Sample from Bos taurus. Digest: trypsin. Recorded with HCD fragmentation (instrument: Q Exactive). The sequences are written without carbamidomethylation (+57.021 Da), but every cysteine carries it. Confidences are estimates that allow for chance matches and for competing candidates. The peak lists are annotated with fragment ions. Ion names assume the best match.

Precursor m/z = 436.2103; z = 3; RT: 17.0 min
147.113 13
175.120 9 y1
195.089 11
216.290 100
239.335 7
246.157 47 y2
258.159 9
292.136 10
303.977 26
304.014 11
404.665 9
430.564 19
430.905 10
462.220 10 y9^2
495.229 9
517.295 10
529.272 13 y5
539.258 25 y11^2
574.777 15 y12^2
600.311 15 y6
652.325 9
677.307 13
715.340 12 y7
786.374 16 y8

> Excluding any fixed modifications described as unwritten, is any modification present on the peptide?
No modification to report.

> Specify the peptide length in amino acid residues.
Residue count: 14.

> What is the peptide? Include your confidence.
{"ASAPGHADAPADAR": "confident, 99%"}

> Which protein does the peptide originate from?
ALF transcription elongation factor 1 (AFF1, A0AAA9SQ88), residues 627 to 640.

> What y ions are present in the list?
y1, y2, y5, y6, y7, y8, y9, y11 and y12.

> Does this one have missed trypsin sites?
Count: 0.